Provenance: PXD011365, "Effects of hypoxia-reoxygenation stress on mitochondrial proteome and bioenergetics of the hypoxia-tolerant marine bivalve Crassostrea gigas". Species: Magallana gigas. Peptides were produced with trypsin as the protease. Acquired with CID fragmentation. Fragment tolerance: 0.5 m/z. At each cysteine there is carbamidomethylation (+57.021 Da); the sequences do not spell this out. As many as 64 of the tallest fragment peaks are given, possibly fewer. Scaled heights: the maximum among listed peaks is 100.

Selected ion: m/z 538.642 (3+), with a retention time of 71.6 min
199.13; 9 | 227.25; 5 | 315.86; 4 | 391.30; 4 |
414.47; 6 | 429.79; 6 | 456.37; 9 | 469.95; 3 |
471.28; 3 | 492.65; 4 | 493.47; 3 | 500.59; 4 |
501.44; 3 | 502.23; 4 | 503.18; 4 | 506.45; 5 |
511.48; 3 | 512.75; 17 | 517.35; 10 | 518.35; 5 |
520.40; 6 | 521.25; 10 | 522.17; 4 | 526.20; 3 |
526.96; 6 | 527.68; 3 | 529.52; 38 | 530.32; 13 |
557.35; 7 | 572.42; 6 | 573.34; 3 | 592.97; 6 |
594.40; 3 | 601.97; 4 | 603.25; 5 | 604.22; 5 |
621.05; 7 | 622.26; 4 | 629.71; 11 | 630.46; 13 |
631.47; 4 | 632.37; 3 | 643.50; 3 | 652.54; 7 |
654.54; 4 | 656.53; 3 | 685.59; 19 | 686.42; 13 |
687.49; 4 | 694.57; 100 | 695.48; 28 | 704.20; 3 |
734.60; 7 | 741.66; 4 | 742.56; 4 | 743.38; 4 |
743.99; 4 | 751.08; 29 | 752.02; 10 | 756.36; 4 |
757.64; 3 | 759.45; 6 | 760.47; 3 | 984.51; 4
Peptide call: LLEDREVELLKEK
Reliability: 99%
Modifications: none; Calculated monoisotopic mass: 1612.9036 Da; Intensity explained: 45%; Backbone bonds with an ion: 9 of 12; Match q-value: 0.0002; Species: Magallana gigas; Observed mass: 1612.904 Da
Interpreted peaks: 199.13 a2, 227.25 b2, 429.79 y7²⁺, 471.28 b4, 517.35 y4, 518.35 y4 13C, 572.42 y9²⁺, 629.71 y10²⁺, 630.46 y5, 631.47 y5 13C, 685.59 y11-H2O²⁺, 694.57 y11²⁺, 734.60 b12²⁺, 751.08 y12²⁺, 756.36 b6, 759.45 y6, 760.47 y6 13C, 984.51 b8